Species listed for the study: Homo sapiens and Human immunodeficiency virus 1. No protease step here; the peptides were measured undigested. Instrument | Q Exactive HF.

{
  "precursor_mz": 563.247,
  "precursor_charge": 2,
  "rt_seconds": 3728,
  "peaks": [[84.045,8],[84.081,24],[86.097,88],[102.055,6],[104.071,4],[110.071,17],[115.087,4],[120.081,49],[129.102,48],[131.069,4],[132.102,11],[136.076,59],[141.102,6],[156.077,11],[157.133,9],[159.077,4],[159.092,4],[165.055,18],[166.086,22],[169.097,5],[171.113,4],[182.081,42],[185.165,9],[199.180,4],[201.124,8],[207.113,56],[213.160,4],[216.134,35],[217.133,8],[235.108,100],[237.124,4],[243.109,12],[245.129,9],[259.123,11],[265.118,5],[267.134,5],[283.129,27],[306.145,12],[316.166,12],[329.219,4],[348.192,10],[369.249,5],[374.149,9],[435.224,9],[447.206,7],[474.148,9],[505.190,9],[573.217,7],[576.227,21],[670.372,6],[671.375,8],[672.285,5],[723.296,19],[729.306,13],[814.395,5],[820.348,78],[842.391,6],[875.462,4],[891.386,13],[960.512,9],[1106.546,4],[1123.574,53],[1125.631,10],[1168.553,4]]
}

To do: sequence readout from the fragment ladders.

The precursor at m/z 563.247, charge 2+, has a neutral mass of 1124.479 Da.

y ladder, starting at 19.018 for water plus a proton, read from the C-terminus:
y1 156.077: +137.059 = H
y2 243.109: +87.032 = S
y3 374.149: +131.040 = M
y4 505.190: +131.041 = M
y5 576.227: +71.037 = A
y6 723.296: +147.069 = F
y7 820.348: +97.052 = P
y8 891.386: +71.038 = A
Last y -> MH+ (whole peptide): 234.10 = a gap consistent with A + Y, or F + S, or H + P

b-ion series, N-terminus onward, starting at 1.007 (a proton):
b2 235.108: +234.101 = a gap consistent with A + Y, or F + S, or H + P
b3 306.145: +71.037 = A

From these steps alone: [gap 234.101]APFAMMSH.

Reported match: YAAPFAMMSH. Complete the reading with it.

YA weighs 234.100, for the gap of 234.101.
Total: 1124.478 Da calculated, 1124.479 Da from the precursor.

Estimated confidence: firm
Peak labels: {"immonium H": 110.07, "immonium F": 120.08, "immonium Y": 136.08, "AP-CO internal": 141.10, "y1": 156.08, "AP internal": 169.10, "a2": 207.11, "PF-CO internal": 217.13, "b2": 235.11, "y2": 243.11, "PF internal": 245.13, "b3": 306.15, "APF internal": 316.17, "y3": 374.15, "PFAM internal": 447.21, "y4": 505.19, "y5": 576.23, "y6": 723.30, "y7": 820.35, "y8": 891.39}